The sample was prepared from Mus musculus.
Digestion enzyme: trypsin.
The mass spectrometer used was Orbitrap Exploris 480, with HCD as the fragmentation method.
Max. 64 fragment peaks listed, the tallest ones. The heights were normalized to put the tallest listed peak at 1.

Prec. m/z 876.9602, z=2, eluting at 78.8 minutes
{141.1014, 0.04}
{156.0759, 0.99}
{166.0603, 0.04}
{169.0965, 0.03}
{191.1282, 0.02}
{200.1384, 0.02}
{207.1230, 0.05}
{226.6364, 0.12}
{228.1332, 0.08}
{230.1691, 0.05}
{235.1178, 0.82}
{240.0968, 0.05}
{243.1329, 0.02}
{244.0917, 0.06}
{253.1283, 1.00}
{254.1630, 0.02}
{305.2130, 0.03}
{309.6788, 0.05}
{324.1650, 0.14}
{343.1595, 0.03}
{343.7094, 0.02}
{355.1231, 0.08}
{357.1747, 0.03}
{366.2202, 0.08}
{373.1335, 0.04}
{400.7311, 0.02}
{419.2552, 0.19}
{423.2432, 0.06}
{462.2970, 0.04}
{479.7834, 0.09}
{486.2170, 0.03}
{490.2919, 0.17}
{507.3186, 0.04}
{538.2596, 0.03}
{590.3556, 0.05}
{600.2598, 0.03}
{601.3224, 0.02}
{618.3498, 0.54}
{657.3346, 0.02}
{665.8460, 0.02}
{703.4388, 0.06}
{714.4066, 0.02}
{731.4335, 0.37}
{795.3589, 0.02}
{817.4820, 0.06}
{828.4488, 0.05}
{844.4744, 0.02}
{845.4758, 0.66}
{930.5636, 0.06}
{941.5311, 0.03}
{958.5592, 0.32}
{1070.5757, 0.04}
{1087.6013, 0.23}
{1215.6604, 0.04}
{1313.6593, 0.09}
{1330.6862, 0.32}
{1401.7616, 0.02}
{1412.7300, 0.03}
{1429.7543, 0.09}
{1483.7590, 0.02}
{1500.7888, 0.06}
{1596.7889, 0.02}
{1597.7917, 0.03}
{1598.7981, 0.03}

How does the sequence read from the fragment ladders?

Precursor at m/z 876.9602 and 2+, hence neutral mass 1751.906 Da.

Beginning at water plus a proton (19.018), read the y ions from the C-terminus:
y1 156.0759: +137.0581 = H
y2 253.1283: +97.0524 = P
y3 324.1650: +71.0367 = A
y5 538.2596: +214.0946 = a gap (could be D + V, in either order)
y7 795.3589: +257.0993 = a gap (could be A + W, or E + Q, in either order)
Delta (MH+ - last y): 957.55 = residues not identified by this step

b series, reading in from the N-terminus, initial value a proton (1.007):
b1 419.2552: +418.2479 = N with the terminal +304.21
b2 490.2919: +71.0367 = A
b3 618.3498: +128.0579 = Q
b4 731.4335: +113.0837 = L/I
b5 845.4758: +114.0423 = N
b6 958.5592: +113.0834 = L/I
b7 1087.6013: +129.0421 = E
b8 1215.6604: +128.0591 = Q
b9 1330.6862: +115.0258 = D
b10 1429.7543: +99.0681 = V
b11 1500.7888: +71.0345 = A
MH+ - H2O - last b ion: 234.11 = a gap (could be A + Y, or F + S, or H + P, in either order)

The peptide assignment is (tmtpro)-NAQLNIEQDVAPH, for which the calculated mass is 1751.913 Da. Telling L from I takes more than these masses.

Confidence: secure
Fragment assignments: y1 156.08, y2 253.13, y3 324.17, y5 538.26, y7 795.36, b1 419.26, b2 490.29, b3 618.35, b4 731.43, b5 845.48, b6 958.56, b7 1087.60, b8 1215.66, b9 1330.69, b10 1429.75, b11 1500.79, y2-H2O 235.12, b3-NH3 601.32, b4-NH3 714.41, b5-NH3 828.45, b6-NH3 941.53, b7-NH3 1070.58, b9-NH3 1313.66, b10-NH3 1412.73, b11-NH3 1483.76, a2 462.30, a3 590.36, a4 703.44, a5 817.48, a6 930.56, a10 1401.76, AP-CO internal 141.10, AP internal 169.10, LN-CO internal 200.14, LN internal 228.13, IE internal 243.13, QD internal 244.09, QDV internal 343.16, EQD-H2O internal 355.12, NIE internal 357.17, EQD internal 373.13, IEQD internal 486.22, whole tag 305.21